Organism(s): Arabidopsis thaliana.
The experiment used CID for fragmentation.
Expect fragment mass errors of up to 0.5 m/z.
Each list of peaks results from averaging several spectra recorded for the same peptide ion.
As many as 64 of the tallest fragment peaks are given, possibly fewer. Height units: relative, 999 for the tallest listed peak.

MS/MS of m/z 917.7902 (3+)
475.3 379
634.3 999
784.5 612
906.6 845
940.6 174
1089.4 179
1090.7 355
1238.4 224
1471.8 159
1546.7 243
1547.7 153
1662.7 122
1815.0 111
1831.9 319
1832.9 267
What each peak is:
* 475.3 = b2
* 634.3 = y6
* 784.5 = b5
* 906.6 = y16^2
* 940.6 = b7
* 1089.4 = y20^2
Candidate: (itraq8)-GLVPLVGSN(deam)N(deam)ESWC(cam)QGLDGLSSR
Reliability: 20%
Alternative assignments: (itraq8)-GLVPLVGSNN(deam)ESWC(cam)Q(deam)GLDGLSSR, 20%; (itraq8)-GLVPLVGSN(deam)NESWC(cam)Q(deam)GLDGLSSR, 15%; anything else, 45%